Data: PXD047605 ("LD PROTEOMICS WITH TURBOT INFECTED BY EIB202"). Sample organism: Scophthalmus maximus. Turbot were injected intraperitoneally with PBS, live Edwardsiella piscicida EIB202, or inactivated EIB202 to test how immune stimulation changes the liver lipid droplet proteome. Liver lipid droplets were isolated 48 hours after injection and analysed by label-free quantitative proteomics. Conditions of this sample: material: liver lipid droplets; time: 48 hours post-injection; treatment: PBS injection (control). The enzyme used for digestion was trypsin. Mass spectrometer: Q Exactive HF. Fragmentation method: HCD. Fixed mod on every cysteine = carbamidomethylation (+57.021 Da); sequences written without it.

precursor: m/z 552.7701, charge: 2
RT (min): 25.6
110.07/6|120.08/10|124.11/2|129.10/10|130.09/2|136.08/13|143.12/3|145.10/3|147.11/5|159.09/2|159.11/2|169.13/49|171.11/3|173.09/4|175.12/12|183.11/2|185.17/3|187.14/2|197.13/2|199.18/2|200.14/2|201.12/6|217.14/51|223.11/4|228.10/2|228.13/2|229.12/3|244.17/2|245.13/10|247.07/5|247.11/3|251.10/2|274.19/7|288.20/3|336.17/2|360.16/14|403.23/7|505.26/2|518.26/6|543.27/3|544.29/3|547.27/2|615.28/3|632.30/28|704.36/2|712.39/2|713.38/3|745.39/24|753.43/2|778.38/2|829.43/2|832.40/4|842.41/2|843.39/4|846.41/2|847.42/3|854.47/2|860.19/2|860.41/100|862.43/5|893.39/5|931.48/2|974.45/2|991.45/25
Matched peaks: y1 +R at 175.12; y2 +V at 274.19; y3 +E at 403.23; y4 +D at 518.26; y5 +N at 632.30; y6 +I at 745.39; y7 +D at 860.41; y8 +M at 991.45; b2 +LM at 245.13; b3 +D at 360.16; y7-H2O at 842.41; y7-NH3 at 843.39; a2 at 217.14; internal-DI-CO at 201.12; internal-DI at 229.12; internal-MD at 247.07
Leading candidate: LMDINDEVR (very strong)
Mods: none
Elemental formula: C45H77N13O17S
Theoretical neutral mass: 1103.5281 Da
Error: -2.2 ppm
Share of listed intensity explained: 61%
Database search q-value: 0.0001
Measured neutral mass: 1103.526 Da